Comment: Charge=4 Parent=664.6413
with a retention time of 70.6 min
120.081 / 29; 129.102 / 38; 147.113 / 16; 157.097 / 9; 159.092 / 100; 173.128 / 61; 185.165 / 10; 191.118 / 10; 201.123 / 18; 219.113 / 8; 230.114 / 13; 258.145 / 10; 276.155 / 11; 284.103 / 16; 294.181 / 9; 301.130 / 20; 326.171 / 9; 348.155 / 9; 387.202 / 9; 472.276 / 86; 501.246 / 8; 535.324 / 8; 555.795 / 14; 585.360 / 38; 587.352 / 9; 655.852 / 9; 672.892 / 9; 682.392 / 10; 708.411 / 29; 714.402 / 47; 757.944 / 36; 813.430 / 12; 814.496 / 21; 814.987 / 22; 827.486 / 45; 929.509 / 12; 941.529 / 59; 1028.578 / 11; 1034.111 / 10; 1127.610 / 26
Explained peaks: 147.113 = y(1), 672.892 = y(13)²⁺, 708.411 = y(14)²⁺, 757.944 = y(15)²⁺, 1034.111 = y(21)²⁺, 219.113 = b(2), 348.155 = b(3), 929.509 = b(9), 1028.578 = b(10), 129.102 = y(1)-H2O, 201.123 = y(2)-NH3, 191.118 = a(2), 120.081 = immonium F
Candidates, best first:
  FAELKPAATVIVATVRALKMNGGVAK (90%)
Modifications: none
Molecular formula: C120H207N33O32S
Theoretical neutral mass: 2654.5306 Da
Bonds covered: 9 of 25
Residues the ladder does not order: F1-A2, L4-K5, P6-T9, T14-A25
Likely interfering peptide: SLWNLELPVEK [z=2] - 276.155 = y(2), 387.202 = b(3), 472.276 = y(4), 501.246 = b(4), 585.360 = y(5), 714.402 = y(6), 827.486 = y(7), 941.529 = y(8), 1127.610 = y(9)

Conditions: Digestion was done with trypsin. Fragmentation was carried out by HCD, with Orbitrap Exploris 480 as the instrument.